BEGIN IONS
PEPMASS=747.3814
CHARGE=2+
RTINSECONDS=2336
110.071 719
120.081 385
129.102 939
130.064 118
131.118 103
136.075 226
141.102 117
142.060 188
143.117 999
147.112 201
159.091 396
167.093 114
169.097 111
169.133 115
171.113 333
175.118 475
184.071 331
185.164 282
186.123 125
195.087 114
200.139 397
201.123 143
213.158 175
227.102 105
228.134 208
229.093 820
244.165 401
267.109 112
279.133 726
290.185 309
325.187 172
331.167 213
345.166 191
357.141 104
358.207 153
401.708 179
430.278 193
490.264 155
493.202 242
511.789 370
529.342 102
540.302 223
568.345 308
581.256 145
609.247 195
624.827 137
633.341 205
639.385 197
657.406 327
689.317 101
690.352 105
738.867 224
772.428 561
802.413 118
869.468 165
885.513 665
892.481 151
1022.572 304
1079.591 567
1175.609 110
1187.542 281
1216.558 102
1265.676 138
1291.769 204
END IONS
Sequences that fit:
* (cam)-GNWGHLDQVAALR | leaning, 80%
* another sequence or form | doubtful, 20%
Precursor neutral mass: 1492.748 Da
Assigned peaks: 110.071 (imm. H), 159.091 (imm. W), 175.118 (y1), 229.093 (b2), 430.278 (y4), 511.789 (y9++), 529.342 (y5), 540.302 (y10++), 581.256 (a5), 609.247 (b5), 624.827 (y11-NH3++), 633.341 (y11++), 657.406 (y6), 690.352 (y12++), 738.867 (parent-NH3++), 772.428 (y7), 885.513 (y8), 1022.572 (y9), 1079.591 (y10), 1265.676 (y11)

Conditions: Recorded for this sample: material: lung. For digestion, trypsin was used. Fragmented by HCD.